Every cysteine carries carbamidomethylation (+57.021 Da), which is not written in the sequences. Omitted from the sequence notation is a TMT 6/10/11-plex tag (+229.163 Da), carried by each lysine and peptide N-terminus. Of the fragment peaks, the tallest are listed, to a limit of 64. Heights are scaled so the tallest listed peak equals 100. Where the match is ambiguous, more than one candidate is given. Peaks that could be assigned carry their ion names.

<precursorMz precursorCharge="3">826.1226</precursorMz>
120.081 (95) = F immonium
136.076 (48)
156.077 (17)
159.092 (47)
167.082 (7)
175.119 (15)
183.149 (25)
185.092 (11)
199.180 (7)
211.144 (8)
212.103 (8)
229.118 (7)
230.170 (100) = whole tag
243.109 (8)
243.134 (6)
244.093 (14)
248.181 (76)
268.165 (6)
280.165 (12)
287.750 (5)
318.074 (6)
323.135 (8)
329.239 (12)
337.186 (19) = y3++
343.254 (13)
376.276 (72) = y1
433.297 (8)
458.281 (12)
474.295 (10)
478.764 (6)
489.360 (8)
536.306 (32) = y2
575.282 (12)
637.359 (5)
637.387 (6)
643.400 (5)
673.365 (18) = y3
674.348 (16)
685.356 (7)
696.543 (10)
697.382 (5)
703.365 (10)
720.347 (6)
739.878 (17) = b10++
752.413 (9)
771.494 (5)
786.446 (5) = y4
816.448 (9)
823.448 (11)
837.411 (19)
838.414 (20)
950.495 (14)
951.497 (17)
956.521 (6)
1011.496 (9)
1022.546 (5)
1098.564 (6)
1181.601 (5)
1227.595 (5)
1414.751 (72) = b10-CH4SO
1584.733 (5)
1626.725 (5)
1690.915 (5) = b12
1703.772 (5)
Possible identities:
- QRQ[+0.9840]EALM[+15.9949]LFDVLIHCK - 35%
- Q[+0.9840]RQEALM[+15.9949]LFDVLIHCK - 10%
- none of these - 55%
The peaks do not settle the modification site.

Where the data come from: Experimental condition: organism: Gammarus lacustris; material: whole body; mixed conditions: heat shock (24.6 °C, 24 h), control 6 °C before and after exposition, pooled reference. The peptides come from proteins digested with trypsin. MS used: Q Exactive. The peak lists were processed by MaxQuant, which moves fragments of known charge to their 1+ m/z.